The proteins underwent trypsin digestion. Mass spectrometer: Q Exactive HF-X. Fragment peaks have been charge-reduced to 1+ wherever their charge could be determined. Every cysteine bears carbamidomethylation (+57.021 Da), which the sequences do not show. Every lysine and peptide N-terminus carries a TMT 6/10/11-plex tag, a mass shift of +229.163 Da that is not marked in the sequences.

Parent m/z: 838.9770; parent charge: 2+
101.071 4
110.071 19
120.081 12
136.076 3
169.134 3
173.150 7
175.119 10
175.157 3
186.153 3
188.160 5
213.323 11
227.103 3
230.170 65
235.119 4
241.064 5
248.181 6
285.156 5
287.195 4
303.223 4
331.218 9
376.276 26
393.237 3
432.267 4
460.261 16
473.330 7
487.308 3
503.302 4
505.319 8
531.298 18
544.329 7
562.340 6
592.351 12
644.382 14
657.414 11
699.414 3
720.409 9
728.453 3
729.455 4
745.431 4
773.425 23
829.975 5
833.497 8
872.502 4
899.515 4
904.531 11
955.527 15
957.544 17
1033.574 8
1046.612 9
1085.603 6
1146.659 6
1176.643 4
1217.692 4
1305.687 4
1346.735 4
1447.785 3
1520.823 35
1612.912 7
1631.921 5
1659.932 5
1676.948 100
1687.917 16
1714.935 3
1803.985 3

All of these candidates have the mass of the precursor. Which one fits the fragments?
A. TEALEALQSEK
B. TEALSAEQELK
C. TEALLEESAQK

Option A.

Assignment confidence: secure, 99%
Peak labels: 101.07 immonium Q, 230.17 whole tag, 303.22 a1, 331.22 b1, 376.28 y1, 432.27 a2, 460.26 b2, 487.31 y2-H2O, 503.30 a3, 505.32 y2, 531.30 b3, 592.35 y3, 644.38 b4, 720.41 y4, 745.43 a5, 773.43 b5, 829.98 precursor-H2O^2, 833.50 y5, 904.53 y6, 957.54 b7, 1033.57 y7, 1085.60 b8, 1146.66 y8, 1217.69 y9, 1346.74 y10, 1676.95 precursor